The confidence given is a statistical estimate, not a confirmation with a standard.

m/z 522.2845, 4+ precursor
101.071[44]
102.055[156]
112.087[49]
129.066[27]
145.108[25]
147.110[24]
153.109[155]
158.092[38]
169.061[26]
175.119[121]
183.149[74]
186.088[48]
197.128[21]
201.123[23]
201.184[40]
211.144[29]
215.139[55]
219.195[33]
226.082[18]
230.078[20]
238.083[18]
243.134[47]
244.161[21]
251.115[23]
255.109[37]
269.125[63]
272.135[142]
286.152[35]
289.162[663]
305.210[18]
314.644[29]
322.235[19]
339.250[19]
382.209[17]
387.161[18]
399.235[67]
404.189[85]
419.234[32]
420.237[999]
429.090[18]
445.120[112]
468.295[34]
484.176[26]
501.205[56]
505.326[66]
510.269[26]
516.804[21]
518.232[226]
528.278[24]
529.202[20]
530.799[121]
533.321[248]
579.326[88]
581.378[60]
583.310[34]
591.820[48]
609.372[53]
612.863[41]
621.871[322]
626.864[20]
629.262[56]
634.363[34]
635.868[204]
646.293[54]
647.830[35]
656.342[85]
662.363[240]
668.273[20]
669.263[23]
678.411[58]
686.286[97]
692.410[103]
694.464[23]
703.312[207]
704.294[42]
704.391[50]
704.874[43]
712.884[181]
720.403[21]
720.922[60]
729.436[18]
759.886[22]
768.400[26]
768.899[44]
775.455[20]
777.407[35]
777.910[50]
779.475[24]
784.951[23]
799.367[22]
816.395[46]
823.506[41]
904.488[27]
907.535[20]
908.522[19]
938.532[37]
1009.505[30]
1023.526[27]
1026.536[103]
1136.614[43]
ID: [iTRAQ8plex]-DLEIERPILGQNDNR
Certainty: 0.99
Other candidates: n/a
Modifications: an iTRAQ 8-plex tag on the N-terminus
Calculated monoisotopic mass: 2085.1121 Da
Error: -1.6 ppm
Explained intensity: 74%
Backbone bonds with an ion: 14 of 14
Observed mass: 2085.109 Da
Ion assignments: imm. Q = 101.071; imm. E = 102.055; imm. R-NH3 = 112.087; y1-NH3+ = 158.092; y1+ = 175.119; int(PI-CO) = 183.149; int(GQ) = 186.088; int(PI) = 211.144; int(LE-CO) = 215.139; int(ND) = 230.078; int(LE) = 243.134; y2-NH3+ = 272.135; int(ER) = 286.152; y2+ = 289.162; cleaved tag = 305.210; y5-H2O++ = 314.644; y3-NH3+ = 387.161; int(IER) = 399.235; y3+ = 404.189; b1+ = 420.237; y4-NH3+ = 501.205; a2+ = 505.326; y4+ = 518.232; int(EIER) = 528.278; b6++ = 530.799; b2+ = 533.321; b7++ = 579.326; y10-NH3++ = 583.310; y10++ = 591.820; b8-H2O++ = 626.864; y5-NH3+ = 629.262; b8++ = 635.868; y5+ = 646.293; y11-NH3++ = 647.830; y11++ = 656.342; b3+ = 662.363; y6-NH3+ = 686.286; b9++ = 692.410; y6+ = 703.312; y12++ = 712.884; b10++ = 720.922; y13-H2O++ = 768.400; y13-NH3++ = 768.899; b4+ = 775.455; y13++ = 777.407; y13++ M+1 = 777.910; b11++ = 784.951; y7-NH3+ = 799.367; y7+ = 816.395; b5+ = 904.488; y9-NH3+ = 1009.505; y9+ = 1026.536

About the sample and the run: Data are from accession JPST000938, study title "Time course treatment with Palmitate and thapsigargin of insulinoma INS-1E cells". Sample species: Rattus rattus. The peptides result from digestion with trypsin. Note that the data were acquired on LTQ Orbitrap Velos with HCD fragmentation.